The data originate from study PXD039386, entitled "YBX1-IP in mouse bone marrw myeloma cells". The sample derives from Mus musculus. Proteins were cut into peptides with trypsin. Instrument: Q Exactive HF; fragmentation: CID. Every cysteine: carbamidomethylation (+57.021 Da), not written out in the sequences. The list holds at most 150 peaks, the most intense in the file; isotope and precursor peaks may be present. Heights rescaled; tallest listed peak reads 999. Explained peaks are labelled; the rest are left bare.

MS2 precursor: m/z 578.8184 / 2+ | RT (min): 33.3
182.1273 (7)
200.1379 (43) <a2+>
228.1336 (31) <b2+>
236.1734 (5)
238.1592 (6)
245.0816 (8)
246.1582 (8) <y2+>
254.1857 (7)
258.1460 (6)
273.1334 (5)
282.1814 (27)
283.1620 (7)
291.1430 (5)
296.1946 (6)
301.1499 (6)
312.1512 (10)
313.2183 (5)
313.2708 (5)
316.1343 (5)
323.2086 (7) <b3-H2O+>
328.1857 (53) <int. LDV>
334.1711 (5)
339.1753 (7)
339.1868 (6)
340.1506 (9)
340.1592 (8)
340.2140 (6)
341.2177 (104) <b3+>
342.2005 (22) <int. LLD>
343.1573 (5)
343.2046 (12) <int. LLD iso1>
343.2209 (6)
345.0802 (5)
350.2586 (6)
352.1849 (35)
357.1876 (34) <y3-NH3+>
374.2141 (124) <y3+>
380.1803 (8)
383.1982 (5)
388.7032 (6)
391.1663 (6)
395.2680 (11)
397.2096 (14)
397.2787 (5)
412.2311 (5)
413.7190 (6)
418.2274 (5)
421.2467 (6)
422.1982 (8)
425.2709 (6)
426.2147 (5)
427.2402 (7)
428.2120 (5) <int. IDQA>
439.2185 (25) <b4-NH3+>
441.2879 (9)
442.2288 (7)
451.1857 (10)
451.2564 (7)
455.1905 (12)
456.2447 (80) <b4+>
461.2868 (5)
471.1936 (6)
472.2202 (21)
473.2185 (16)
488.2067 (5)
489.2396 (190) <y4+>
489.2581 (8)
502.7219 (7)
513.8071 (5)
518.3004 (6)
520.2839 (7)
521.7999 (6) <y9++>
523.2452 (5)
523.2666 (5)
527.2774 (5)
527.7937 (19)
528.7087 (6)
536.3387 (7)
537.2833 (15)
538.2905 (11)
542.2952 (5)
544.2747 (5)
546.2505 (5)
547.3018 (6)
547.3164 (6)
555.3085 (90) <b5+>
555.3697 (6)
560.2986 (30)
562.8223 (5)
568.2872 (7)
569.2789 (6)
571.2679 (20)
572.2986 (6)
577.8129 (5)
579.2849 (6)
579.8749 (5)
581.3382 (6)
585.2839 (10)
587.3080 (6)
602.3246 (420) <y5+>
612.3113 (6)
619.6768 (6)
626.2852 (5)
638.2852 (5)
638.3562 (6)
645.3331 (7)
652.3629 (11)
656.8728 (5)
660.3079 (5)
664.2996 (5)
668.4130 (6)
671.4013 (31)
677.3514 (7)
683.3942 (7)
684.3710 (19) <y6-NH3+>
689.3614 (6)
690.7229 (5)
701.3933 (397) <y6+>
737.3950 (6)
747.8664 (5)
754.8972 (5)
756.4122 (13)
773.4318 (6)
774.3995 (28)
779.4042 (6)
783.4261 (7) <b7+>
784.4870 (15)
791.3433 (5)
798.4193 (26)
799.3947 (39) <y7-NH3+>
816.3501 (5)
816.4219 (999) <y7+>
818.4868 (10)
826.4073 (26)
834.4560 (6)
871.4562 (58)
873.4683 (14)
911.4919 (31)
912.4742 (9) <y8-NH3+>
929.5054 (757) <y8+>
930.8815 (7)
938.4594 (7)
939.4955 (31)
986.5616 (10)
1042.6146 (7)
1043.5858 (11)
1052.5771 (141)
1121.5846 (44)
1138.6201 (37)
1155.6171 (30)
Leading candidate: NLLDVIDQAR - 99%
Calculated mass: 1155.6248 Da
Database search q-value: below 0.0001
Protein: Focal adhesion kinase 1 (Ptk2, P34152)
Precursor neutral mass: 1155.622 Da